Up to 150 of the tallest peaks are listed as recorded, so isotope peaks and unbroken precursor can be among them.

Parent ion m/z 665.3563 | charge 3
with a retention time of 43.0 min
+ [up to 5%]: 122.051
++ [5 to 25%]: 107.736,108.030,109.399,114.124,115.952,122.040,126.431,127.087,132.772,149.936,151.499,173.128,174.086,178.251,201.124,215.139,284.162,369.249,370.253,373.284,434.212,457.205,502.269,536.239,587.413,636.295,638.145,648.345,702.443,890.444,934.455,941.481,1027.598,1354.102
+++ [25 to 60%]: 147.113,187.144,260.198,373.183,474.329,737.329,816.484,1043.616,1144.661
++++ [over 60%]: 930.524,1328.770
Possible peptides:
* NSK(+43.01)YNSLTINNDITLLK	0.65
* (+43.01)-NSKYNSLTINNDITLLK	0.20
The doubt is over which residue is modified.
Neutral mass: 1993.047 Da
Assignments under the best match:
147.113,y1+
173.128,SL-CO internal
174.086,a2+
187.144,y3++
201.124,SL internal
215.139,LT internal
260.198,y2+
373.183,b3+
373.284,y3+
457.205,INND internal
474.329,y4+
587.413,y5+
702.443,y6+
737.329,b6+
816.484,y7+
930.524,y8+
1043.616,y9+
1144.661,y10+

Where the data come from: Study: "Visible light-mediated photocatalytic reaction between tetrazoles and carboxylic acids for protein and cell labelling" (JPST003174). Protein cleavage by trypsin. Precursors were fragmented using HCD.